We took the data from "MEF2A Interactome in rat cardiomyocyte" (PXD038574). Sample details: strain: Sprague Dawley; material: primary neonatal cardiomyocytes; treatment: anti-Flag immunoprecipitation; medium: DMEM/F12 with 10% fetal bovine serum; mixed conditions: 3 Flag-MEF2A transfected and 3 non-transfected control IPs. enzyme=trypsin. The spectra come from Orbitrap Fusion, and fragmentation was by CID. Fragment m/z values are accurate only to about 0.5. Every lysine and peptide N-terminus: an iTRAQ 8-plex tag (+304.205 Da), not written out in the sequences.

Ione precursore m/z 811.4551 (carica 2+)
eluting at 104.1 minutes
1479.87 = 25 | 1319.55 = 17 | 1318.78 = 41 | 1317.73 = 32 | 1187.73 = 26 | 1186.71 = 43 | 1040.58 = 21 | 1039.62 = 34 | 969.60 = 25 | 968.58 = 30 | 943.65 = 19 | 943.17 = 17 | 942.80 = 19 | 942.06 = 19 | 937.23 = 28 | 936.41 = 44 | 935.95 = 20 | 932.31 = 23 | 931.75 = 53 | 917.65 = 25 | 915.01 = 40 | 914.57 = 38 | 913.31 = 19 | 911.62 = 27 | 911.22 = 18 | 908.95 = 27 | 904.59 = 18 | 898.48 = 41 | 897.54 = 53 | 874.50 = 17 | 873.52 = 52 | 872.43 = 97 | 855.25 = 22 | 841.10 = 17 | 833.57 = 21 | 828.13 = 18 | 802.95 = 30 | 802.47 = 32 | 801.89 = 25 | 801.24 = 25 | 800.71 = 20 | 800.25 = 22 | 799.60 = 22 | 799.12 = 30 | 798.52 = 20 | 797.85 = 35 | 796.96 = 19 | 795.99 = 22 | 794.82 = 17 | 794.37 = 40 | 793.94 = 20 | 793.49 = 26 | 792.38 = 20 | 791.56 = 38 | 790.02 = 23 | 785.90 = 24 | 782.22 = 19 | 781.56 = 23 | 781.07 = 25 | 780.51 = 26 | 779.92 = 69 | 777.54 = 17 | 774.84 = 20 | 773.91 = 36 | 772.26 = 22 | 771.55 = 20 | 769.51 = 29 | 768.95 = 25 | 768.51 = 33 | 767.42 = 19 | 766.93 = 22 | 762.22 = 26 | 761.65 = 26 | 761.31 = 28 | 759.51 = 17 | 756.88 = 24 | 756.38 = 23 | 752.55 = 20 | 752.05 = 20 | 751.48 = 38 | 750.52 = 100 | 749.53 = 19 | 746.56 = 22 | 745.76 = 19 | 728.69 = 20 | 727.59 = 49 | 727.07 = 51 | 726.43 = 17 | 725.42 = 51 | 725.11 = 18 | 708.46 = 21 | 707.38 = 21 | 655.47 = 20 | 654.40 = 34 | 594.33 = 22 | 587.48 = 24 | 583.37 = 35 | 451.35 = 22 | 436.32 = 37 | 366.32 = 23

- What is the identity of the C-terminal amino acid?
  Lysine, written K.

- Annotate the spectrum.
  y1 +K = 451.35, y4 +PTT = 750.52, y5 +F = 897.54, y6 +A = 968.58, y7 +A = 1039.62, y8 +F = 1186.71, b1 +M = 436.32, b2 +F = 583.37, b3 +A = 654.40, b4 +A = 725.42, b5 +F = 872.43, b4-H2O = 707.38, precursor-H2O 2+ = 802.47, b4 isotope = 726.43, y4 isotope = 751.48, b5 isotope = 873.52, y7 isotope = 1040.58, y8 isotope = 1187.73

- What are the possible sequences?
  MFAAFPTTK
Reliability: 0.99

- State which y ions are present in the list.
  y1, y4, y5, y6, y7 and y8.

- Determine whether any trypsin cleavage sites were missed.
  It has none.

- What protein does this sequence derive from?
  Hemoglobin subunit alpha-1/2 (Hba1, P01946), residues 33 to 41 (not unique: other genes encoding it, 5).

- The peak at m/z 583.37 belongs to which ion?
  The peak at m/z 583.37 is b2: the first 2 residues (MF), charge 1+.